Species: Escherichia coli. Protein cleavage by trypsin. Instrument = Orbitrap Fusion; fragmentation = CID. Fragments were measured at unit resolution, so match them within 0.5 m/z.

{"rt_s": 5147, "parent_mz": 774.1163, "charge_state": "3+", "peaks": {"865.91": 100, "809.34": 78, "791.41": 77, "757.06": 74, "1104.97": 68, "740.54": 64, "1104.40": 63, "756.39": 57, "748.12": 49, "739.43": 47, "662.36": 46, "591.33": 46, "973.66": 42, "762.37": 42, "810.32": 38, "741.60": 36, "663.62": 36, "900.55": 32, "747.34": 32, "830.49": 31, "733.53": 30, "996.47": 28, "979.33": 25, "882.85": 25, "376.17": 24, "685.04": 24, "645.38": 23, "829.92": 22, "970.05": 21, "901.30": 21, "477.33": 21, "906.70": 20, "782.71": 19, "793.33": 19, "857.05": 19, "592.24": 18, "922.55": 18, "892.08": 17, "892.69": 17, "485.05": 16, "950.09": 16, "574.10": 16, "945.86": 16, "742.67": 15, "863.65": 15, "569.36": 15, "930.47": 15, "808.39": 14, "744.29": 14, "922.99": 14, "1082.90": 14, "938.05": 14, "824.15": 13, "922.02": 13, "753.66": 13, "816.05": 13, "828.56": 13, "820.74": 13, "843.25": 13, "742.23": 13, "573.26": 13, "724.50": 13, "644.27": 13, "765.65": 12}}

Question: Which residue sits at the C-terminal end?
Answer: K, lysine.

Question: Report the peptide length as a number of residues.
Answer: A total of 16 residues.

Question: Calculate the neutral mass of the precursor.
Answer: Evaluating 3 × (m/z − 1.00728) gives 2319.327 Da.

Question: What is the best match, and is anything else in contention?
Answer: LGIVK(tmt)PWNSTWFANTK(tmt), 99%

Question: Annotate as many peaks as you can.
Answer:
* 376.17 = y1
* 477.33 = y2
* 591.33 = y3
* 662.36 = y4
* 809.34 = y5
* 742.23 = y10(2+)
* 1104.40 = y15(2+)
* 740.54 = b5
* 569.36 = b8(2+)
* 663.62 = b10(2+)
* 756.39 = b11(2+)
* 829.92 = b12(2+)
* 865.91 = b13(2+)
* 922.55 = b14(2+)
* 645.38 = y4-17
* 741.60 = b5 M+1
* 810.32 = y5 M+1

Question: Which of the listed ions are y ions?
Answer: y1, y2, y3, y4, y5, y10 and y15.